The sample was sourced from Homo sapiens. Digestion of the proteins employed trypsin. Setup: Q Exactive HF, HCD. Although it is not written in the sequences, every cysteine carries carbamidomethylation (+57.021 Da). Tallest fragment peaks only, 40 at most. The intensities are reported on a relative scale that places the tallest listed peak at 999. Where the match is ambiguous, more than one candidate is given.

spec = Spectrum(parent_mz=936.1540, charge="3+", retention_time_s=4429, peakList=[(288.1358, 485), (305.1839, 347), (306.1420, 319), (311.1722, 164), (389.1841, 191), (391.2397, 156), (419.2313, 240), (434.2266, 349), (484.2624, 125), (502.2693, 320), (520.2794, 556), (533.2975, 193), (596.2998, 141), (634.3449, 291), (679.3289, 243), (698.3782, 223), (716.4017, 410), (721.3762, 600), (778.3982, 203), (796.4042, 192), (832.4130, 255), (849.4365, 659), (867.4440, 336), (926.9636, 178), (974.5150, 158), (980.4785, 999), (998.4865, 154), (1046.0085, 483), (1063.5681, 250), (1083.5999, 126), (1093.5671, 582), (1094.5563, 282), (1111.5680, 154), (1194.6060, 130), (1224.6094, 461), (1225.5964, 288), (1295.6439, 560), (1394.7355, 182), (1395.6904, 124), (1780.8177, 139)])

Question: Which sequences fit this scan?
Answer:
1. ASFITPVPGGVGPMTVAMLMQSTVESAK (0.99)

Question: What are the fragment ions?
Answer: 288.1358 is b_3-H2O, 305.1839 is y_3, 311.1722 is internal-VPGG, 419.2313 is b_4, 434.2266 is y_4, 502.2693 is b_5-H2O, 520.2794 is b_5, 533.2975 is y_5, 634.3449 is y_6, 716.4017 is b_7, 721.3762 is y_7, 832.4130 is y_8-NH3, 849.4365 is y_8, 980.4785 is y_9, 1083.5999 is b_12, 1093.5671 is y_10, 1194.6060 is y_24^2, 1224.6094 is y_11, 1295.6439 is y_12, 1394.7355 is b_15-H2O

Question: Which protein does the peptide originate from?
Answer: C-1-tetrahydrofolate synthase, cytoplasmic (MTHFD1, P11586), residues 265 to 292.

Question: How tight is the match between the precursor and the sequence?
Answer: Error in ppm: +10.2 (calculated m/z 936.1444).